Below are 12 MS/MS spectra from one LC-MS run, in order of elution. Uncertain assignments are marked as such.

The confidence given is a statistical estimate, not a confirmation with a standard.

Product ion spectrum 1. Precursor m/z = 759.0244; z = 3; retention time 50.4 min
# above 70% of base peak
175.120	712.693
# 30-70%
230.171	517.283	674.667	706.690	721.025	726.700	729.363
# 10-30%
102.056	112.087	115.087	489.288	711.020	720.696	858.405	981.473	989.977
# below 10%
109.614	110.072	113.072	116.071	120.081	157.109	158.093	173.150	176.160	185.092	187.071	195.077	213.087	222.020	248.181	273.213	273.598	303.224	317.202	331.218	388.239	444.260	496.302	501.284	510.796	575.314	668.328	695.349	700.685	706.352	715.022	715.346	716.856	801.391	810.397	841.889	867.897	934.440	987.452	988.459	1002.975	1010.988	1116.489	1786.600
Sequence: (tmt)-TGEPDEEEGTFRS(ph)SIRR 0.40; or (tmt)-TGEPDEEEGTFRSS(ph)IRR 0.40; or (tmt)-TGEPDEEEGT(ph)FRSSIRR 0.20
The doubt is over which residue is modified.
Fragment matches (best match): y1 (175.120), b1 (331.218), b2 (388.239), b3 (517.283), b5 (729.363), b6 (858.405), b7 (987.452), b8 (1116.489), y1-H2O (157.109), y1-NH3 (158.093), a1 (303.224), a3 (489.288), imm(E) (102.056), imm(R-NH3) (112.087), imm(F) (120.081), tag ion (230.171), b7 13C (988.459)

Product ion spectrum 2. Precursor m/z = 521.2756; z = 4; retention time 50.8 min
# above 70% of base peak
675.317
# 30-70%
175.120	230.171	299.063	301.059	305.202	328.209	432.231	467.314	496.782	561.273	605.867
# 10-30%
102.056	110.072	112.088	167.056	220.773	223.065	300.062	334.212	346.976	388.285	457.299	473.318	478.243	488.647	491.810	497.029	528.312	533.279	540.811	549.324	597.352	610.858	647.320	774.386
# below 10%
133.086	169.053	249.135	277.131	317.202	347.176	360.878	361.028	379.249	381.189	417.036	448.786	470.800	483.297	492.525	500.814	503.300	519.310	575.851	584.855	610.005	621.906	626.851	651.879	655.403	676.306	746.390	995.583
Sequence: (tmt)-SDENVLDS(ph)PK(tmt)QRR 0.99
Fragment matches: y1 (175.120), y5(2+) (457.299), y5(3+) (305.202), b1 (317.202), b2 (432.231), b3 (561.273), b4 (675.317), b5 (774.386), y5-NH3(2+) (448.786), y6-H3PO4(2+) (491.810), y7-H3PO4(2+) (549.324), y8-H3PO4(2+) (605.867), y9-H3PO4(2+) (655.403), a3 (533.279), a4 (647.320), a5 (746.390), prec-H3PO4(4+) (496.782), imm(E) (102.056), imm(R-NH3) (112.088), tag ion (230.171), prec-H3PO4(4+) 13C (497.029)

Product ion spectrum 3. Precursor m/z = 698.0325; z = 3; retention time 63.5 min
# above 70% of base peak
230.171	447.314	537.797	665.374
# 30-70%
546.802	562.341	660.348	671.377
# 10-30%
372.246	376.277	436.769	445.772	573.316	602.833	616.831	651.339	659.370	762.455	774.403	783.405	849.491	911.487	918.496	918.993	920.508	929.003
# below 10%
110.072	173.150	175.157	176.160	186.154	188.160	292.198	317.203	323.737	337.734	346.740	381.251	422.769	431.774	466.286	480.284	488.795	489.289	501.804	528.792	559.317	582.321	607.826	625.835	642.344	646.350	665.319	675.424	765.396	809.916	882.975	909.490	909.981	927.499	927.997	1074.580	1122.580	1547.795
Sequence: (tmt)-SK(tmt)S(ph)ESDASSLDAK(tmt) 0.65; or (tmt)-SK(tmt)SES(ph)DASSLDAK(tmt) 0.35
The doubt is over which residue is modified.
Fragment matches (best match): y1 (376.277), y2 (447.314), y3 (562.341), y4 (675.424), y5 (762.455), y6 (849.491), y9 (1122.580), b1 (317.203), b2(2+) (337.734), b3-H3PO4(2+) (372.246), b4-H3PO4(2+) (436.769), b5-H3PO4(2+) (480.284), b6-H3PO4 (1074.580), b6-H3PO4(2+) (537.797), b7-H3PO4(2+) (573.316), b8-H3PO4(2+) (616.831), b9-H3PO4(2+) (660.348), b11-H3PO4 (1547.795), b11-H3PO4(2+) (774.403), b12-H3PO4(2+) (809.916), prec-H3PO4(3+) (665.374), tag ion (230.171)

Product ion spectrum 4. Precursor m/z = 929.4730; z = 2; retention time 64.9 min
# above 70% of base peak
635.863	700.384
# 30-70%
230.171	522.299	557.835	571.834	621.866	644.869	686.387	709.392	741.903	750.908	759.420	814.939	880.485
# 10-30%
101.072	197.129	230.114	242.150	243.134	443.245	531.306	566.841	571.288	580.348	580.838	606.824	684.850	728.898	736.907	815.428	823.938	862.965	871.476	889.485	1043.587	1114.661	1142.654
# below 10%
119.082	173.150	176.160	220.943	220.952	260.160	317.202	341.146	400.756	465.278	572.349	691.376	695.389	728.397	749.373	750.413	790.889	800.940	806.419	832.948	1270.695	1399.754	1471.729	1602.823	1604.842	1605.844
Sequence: (tmt)-SGS(ph)K(tmt)ENVQETQI 0.90; or (tmt)-S(ph)GSK(tmt)ENVQETQI 0.10
The doubt is over which residue is modified.
Fragment matches (best match): y2 (260.160), b1 (317.202), b6(2+) (571.288), b8(2+) (684.850), b9(2+) (749.373), y2-H2O (242.150), y2-NH3 (243.134), b3-H3PO4 (443.245), b6-H3PO4 (1043.587), b6-H3PO4(2+) (522.299), b7-H3PO4 (1142.654), b7-H3PO4(2+) (571.834), b8-H3PO4(2+) (635.863), b9-H3PO4 (1399.754), b9-H3PO4(2+) (700.384), b10-H3PO4(2+) (750.908), b10-H2O(2+) (790.889), b11-H3PO4(2+) (814.939), prec-H3PO4(2+) (880.485), int TQ (230.114), imm(Q) (101.072), tag ion (230.171)

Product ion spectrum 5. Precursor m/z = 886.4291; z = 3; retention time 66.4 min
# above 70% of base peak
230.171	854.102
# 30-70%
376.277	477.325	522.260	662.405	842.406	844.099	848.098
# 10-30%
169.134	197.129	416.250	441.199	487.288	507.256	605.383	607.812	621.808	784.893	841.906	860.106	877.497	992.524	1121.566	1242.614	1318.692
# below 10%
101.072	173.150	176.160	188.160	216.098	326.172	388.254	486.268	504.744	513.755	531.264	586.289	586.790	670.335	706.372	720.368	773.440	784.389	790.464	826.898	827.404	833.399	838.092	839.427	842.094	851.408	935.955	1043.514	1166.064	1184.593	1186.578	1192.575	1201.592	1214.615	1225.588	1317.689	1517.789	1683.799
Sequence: (tmt)-WAS(ph)SREDAGAPVEDSQGQTK(tmt) 0.50; or (tmt)-WASS(ph)REDAGAPVEDSQGQTK(tmt) 0.45
The doubt is over which residue is modified.
Fragment matches (best match): y1 (376.277), y2 (477.325), y3 (605.383), y4 (662.405), y5 (790.464), y6 (877.497), y7 (992.524), y8 (1121.566), y10 (1317.689), b1 (416.250), b2 (487.288), y5-NH3 (773.440), b7-H3PO4 (1043.514), b7-H3PO4(2+) (522.260), b9-H3PO4(2+) (586.289), b10-H3PO4 (1242.614), b10-H3PO4(2+) (621.808), b11-H3PO4(2+) (670.335), b13-H3PO4(2+) (784.389), b14-H3PO4(2+) (841.906), a1 (388.254), int PVE (326.172), int PVED (441.199), imm(Q) (101.072), tag ion (230.171), b9-H3PO4(2+) 13C (586.790), y10 13C (1318.692)

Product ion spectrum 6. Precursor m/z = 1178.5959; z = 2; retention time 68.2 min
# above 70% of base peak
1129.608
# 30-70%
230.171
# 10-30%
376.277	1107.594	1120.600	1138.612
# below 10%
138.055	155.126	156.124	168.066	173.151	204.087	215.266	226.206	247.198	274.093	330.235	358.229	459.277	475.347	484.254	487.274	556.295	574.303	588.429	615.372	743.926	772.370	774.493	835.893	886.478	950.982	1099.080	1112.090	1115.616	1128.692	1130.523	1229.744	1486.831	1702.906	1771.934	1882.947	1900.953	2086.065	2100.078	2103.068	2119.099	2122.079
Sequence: (tmt)-QESS(ph)EQETPTRGELVK(tmt) 0.70; or (tmt)-QES(ph)SEQETPTRGELVK(tmt) 0.30
The doubt is over which residue is modified.
Fragment matches (best match): y1 (376.277), y2 (475.347), y3 (588.429), y5 (774.493), y8 (1128.692), y9 (1229.744), y9(2+) (615.372), y11 (1486.831), y11(2+) (743.926), b1 (358.229), b2 (487.274), b3 (574.303), y14-H3PO4 (1771.934), y14-H3PO4(2+) (886.478), b3-H2O (556.295), b5-H3PO4 (772.370), b8-H3PO4 (1130.523), b13-H3PO4(2+) (835.893), b15-H3PO4 (1882.947), a1 (330.235), a2 (459.277), prec-H3PO4(2+) (1129.608), tag ion (230.171)

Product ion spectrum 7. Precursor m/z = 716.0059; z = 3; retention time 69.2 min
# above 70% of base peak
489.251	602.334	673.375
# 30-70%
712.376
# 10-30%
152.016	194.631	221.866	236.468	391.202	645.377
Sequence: (tmt)-SGDLAPPESPSS(ph)PGQASPR 0.60; or (tmt)-SGDLAPPES(ph)PSSPGQASPR 0.20; or (tmt)-SGDLAPPESPS(ph)SPGQASPR 0.05
The doubt is over which residue is modified.
Fragment matches (best match): y7 (712.376), b3 (489.251), b4 (602.334), b5 (673.375), y8-H3PO4(2+) (391.202), a5 (645.377)

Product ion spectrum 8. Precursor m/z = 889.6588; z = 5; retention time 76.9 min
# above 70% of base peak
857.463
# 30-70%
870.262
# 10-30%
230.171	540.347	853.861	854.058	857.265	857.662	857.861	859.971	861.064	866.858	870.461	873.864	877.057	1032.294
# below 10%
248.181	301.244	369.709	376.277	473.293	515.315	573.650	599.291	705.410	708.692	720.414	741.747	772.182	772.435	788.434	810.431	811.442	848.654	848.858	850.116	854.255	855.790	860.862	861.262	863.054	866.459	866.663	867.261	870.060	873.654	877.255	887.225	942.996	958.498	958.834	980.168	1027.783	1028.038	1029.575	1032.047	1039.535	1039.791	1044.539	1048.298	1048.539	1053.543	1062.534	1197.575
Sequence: (tmt)-ERPGS(ph)TGEGDLVSLRENDM(ox)K(tmt)PPDNTDSASTK(tmt)K(tmt) 0.80; or (tmt)-ERPGST(ph)GEGDLVSLRENDM(ox)K(tmt)PPDNTDSASTK(tmt)K(tmt) 0.05
The doubt is over which residue is modified.
Fragment matches (best match): y1 (376.277), y6(2+) (540.347), y9(2+) (705.410), y11(2+) (811.442), y12(2+) (859.971), y12(3+) (573.650), y14(3+) (741.747), b2 (515.315), b5-H3PO4(2+) (369.709), b10-H3PO4 (1197.575), b10-H3PO4(2+) (599.291), b18-H3PO4(2+) (1062.534), prec-H3PO4(5+) (870.060), tag ion (230.171)

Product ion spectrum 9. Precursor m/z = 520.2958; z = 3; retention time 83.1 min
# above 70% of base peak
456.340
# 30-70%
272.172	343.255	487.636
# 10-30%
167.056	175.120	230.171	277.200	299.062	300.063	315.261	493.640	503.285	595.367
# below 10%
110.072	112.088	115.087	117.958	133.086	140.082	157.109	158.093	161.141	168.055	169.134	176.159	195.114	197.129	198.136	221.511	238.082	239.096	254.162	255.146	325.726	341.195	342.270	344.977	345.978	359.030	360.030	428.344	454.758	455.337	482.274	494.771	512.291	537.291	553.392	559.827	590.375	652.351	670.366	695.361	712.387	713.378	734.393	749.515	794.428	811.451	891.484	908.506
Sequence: (tmt)-LLPPVGTGRS(ph)PR 0.98
Fragment matches: y1 (175.120), y2 (272.172), b1 (343.255), b2 (456.340), b3 (553.392), b5 (749.515), y1-H2O (157.109), y1-NH3 (158.093), y2-H2O (254.162), y2-NH3 (255.146), y3-H3PO4 (341.195), y7-H3PO4 (712.387), y8-H3PO4 (811.451), y9-H3PO4 (908.506), y9-H3PO4(2+) (454.758), y10-H3PO4(2+) (503.285), y11-H3PO4(2+) (559.827), b10-H3PO4(2+) (595.367), a1 (315.261), a2 (428.344), prec-H3PO4(3+) (487.636), int PV-CO (169.134), int PP (195.114), int PV (197.129), imm(R-NH3) (112.088), tag ion (230.171)

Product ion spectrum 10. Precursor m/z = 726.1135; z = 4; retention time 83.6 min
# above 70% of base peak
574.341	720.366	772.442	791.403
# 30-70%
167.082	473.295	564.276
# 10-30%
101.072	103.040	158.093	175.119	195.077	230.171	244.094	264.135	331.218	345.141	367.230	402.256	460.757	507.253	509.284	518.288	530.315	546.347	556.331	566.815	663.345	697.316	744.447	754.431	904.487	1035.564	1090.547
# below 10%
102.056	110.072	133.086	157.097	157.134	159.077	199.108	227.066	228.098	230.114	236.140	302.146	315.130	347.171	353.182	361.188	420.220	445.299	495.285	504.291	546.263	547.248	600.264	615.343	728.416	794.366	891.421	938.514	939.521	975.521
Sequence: (tmt)-TAATPTPS(ph)PPPPGTTQDALAGVGSTGSR 0.98
Fragment matches: y1 (175.119), y4 (420.220), y5 (507.253), y6 (564.276), y7 (663.345), y8 (720.366), y9 (791.403), y10 (904.487), y11 (975.521), y12 (1090.547), b1 (331.218), b2 (402.256), b3 (473.295), b4 (574.341), b6 (772.442), y1-NH3 (158.093), y3-NH3 (302.146), y6-H2O (546.263), y6-NH3 (547.248), b4-H2O (556.331), b6-H2O (754.431), b8-H3PO4 (938.514), b9-H3PO4 (1035.564), a3 (445.299), a4 (546.347), a6 (744.447), int GV (157.097), int GT (159.077), int TP (199.108), int TQ (230.114), int QD (244.094), int QDA (315.130), int TQD (345.141), int PPGT (353.182), int PGTTQD (600.264), imm(Q) (101.072), tag ion (230.171), b8-H3PO4 13C (939.521)

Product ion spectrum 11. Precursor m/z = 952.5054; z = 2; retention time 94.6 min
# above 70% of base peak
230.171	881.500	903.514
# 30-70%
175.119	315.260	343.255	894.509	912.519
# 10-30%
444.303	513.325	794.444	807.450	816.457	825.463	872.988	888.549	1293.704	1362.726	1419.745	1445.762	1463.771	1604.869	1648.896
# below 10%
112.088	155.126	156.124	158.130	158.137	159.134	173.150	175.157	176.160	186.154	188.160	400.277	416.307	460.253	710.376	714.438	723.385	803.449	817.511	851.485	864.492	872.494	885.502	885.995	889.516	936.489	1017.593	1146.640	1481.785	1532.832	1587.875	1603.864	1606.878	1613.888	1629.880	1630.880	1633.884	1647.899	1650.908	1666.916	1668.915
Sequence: (tmt)-ITS(ph)FEEAK(tmt)GLDR 0.99
Fragment matches: y1 (175.119), y4 (460.253), y5 (817.511), y6 (888.549), y7 (1017.593), y8 (1146.640), y9 (1293.704), b1 (343.255), b2 (444.303), y10-H3PO4 (1362.726), y11-H3PO4 (1463.771), b3-H3PO4 (513.325), b11-H3PO4(2+) (816.457), a1 (315.260), a2 (416.307), prec-H3PO4(2+) (903.514), imm(R-NH3) (112.088), tag ion (230.171)

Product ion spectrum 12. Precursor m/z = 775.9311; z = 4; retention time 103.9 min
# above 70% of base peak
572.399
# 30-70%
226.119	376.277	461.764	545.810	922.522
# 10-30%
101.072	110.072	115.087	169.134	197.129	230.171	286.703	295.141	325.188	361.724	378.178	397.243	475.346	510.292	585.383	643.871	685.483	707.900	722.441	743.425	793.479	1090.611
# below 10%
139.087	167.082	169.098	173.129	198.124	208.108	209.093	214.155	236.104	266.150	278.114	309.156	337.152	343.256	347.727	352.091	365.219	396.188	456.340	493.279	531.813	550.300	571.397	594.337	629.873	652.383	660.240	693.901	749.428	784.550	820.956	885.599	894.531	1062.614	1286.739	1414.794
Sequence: (tmt)-LLEHAEPAPVQPQPSS(ph)PQTVLPVK(tmt) 0.80; or (tmt)-LLEHAEPAPVQPQPS(ph)SPQTVLPVK(tmt) 0.20
The doubt is over which residue is modified.
Fragment matches (best match): y1 (376.277), y2 (475.346), y3 (572.399), y3(2+) (286.703), y4 (685.483), y5 (784.550), y6 (885.599), b1 (343.256), b2 (456.340), b3 (585.383), b4 (722.441), b4(2+) (361.724), b5 (793.479), b5(2+) (397.243), b6 (922.522), b6(2+) (461.764), b7(2+) (510.292), b8 (1090.611), b8(2+) (545.810), b9(2+) (594.337), b10 (1286.739), b10(2+) (643.871), b11 (1414.794), b11(2+) (707.900), a6 (894.531), a8 (1062.614), int PA (169.098), int PV-CO (169.134), int PV (197.129), int QP-CO (198.124), int QP (226.119), int PAP (266.150), int PVQ (325.188), int PSS(ph) (352.091), int PAPV (365.219), int PAPVQ (493.279), int PVQPQ (550.300), imm(Q) (101.072), imm(H) (110.072), tag ion (230.171)

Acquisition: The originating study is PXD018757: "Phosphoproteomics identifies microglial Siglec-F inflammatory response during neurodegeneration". Sample origin: Mus musculus. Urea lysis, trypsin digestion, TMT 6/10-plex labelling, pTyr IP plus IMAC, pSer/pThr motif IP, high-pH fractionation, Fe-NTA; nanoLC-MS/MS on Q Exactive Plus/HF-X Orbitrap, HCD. Conditions of this sample: method: TMT labelled, phosphopeptide enrichment, LC-MS/MS. Protease: trypsin. Fragmented by HCD.